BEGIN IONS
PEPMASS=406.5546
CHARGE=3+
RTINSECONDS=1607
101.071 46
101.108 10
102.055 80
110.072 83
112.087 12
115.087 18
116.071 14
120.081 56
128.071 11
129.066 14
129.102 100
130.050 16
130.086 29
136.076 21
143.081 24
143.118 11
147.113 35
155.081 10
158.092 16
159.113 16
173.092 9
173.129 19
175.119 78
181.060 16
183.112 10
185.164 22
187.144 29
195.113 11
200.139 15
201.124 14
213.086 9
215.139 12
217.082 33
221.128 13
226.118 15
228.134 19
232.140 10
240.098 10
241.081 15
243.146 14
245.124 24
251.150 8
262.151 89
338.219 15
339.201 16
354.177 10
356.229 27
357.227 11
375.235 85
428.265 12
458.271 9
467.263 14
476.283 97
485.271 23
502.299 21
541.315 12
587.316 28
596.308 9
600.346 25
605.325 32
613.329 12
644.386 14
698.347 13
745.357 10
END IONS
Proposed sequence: KNLEQETLSR
How sure: very high, 99%
PTMs: none | Theoretical neutral mass: 1216.6412 Da | Precursor error: +0.7 ppm | Intensity explained: 47% | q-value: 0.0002 | Order not fixed by the main ion series: K1-N2
Peak identities: imm(Q) = 101.07 | a1 = 101.11 | imm(E) = 102.06 | imm(R-NH3) = 112.09 | y1-NH3 = 158.09 | y1 = 175.12 | b2-NH3 = 226.12 | b2 = 243.15 | y2-NH3 = 245.12 | y2 = 262.15 | b3-H2O = 338.22 | b3-NH3 = 339.20 | b3 = 356.23 | y3-H2O = 357.23 | y3 = 375.24 | y4-H2O = 458.27 | b4-H2O = 467.26 | y4 = 476.28 | b4 = 485.27 | y5-H2O = 587.32 | b5-NH3 = 596.31 | y5 = 605.33 | b5 = 613.33

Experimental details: The sample originates from Drosophila melanogaster. The digest was prepared with trypsin. The mass spectrometer used was Q Exactive, with HCD as the fragmentation method.